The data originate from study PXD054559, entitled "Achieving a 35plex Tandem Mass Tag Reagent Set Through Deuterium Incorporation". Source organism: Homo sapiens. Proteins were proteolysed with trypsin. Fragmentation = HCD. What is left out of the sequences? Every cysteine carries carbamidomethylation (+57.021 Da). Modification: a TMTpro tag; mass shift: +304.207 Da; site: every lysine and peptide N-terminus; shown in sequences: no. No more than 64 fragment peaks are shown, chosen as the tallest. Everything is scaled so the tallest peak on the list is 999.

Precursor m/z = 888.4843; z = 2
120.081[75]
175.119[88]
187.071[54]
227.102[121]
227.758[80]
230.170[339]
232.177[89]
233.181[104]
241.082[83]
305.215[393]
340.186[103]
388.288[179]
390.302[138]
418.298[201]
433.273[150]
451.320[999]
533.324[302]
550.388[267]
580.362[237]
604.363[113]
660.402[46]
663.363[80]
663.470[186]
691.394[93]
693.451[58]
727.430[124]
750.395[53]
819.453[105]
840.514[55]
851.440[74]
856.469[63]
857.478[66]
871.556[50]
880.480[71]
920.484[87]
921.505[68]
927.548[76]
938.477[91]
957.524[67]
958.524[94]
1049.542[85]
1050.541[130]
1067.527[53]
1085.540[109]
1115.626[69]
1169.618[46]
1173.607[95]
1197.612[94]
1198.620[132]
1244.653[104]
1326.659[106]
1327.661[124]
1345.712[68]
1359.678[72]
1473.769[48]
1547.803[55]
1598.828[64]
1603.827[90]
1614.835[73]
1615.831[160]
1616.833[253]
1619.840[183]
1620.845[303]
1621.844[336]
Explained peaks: 120.081 -> Imm-F, 305.215 -> cleaved tag, 390.302 -> a1+, 418.298 -> b1+, 451.320 -> y1+, 533.324 -> b2+, 580.362 -> y2+, 604.363 -> b3+, 691.394 -> b4+, 727.430 -> y3+, 819.453 -> b5+, 856.469 -> y4+, 857.478 -> y4+ isotope, 957.524 -> y5+, 1049.542 -> b7+
Rank 1: IDASQTEFEK - very strong, 99%
PTMs: only the fixed ones
Elemental formula: C66[13C]14H128N14[15N]4O26
Mass error: -3.3 ppm
Bond coverage: 9 of 9
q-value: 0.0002
Protein match: Protein transport protein Sec31A (SEC31A, O94979)
Precursor neutral mass: 1774.954 Da